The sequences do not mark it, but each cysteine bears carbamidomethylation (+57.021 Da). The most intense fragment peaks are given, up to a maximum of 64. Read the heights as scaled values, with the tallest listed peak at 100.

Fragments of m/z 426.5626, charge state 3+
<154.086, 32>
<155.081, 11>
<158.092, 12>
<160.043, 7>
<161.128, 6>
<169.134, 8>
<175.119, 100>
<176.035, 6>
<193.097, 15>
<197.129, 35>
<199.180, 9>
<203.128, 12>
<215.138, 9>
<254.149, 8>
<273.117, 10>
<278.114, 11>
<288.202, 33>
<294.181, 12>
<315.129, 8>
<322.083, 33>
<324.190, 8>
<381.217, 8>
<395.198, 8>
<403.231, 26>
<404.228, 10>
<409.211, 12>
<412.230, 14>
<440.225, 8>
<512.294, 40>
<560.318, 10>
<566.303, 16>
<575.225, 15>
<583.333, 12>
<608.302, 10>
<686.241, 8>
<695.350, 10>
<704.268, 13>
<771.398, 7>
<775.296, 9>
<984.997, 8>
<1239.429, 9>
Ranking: {"[+27.9949]-VQRPGEASHLR": "probable"}
Calculated monoisotopic mass: 1276.6636 Da
Mass error: +1.8 ppm
Matched intensity: 40%
Backbone bonds with an ion: 6 of 10
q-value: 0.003
Source protein: Myotubularin-related protein 5 (Sbf1, Q6ZPE2)
Protein positions: 489-499
Species: Mus musculus
Stretches of unproven order: V1-R3, P4-G5, S8-H9
Assignments:
<154.086, 32> (none)
<155.081, 11> (none)
<158.092, 12> (y1-17)
<160.043, 7> (none)
<161.128, 6> (none)
<169.134, 8> (none)
<175.119, 100> (y1)
<176.035, 6> (none)
<193.097, 15> (none)
<197.129, 35> (none)
<199.180, 9> (none)
<203.128, 12> (none)
<215.138, 9> (none)
<254.149, 8> (none)
<273.117, 10> (none)
<278.114, 11> (none)
<288.202, 33> (y2)
<294.181, 12> (none)
<315.129, 8> (none)
<322.083, 33> (none)
<324.190, 8> (none)
<381.217, 8> (none)
<395.198, 8> (b3-17)
<403.231, 26> (none)
<404.228, 10> (none)
<409.211, 12> (none)
<412.230, 14> (b3)
<440.225, 8> (int. RPGE)
<512.294, 40> (y4)
<560.318, 10> (none)
<566.303, 16> (b5)
<575.225, 15> (none)
<583.333, 12> (y5)
<608.302, 10> (none)
<686.241, 8> (none)
<695.350, 10> (b6)
<704.268, 13> (none)
<771.398, 7> (none)
<775.296, 9> (none)
<984.997, 8> (none)
<1239.429, 9> (none)

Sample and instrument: The sample was sourced from Mus musculus. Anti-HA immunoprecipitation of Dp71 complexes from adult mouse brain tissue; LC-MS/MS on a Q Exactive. Digest: trypsin. Acquisition: HCD on Q Exactive.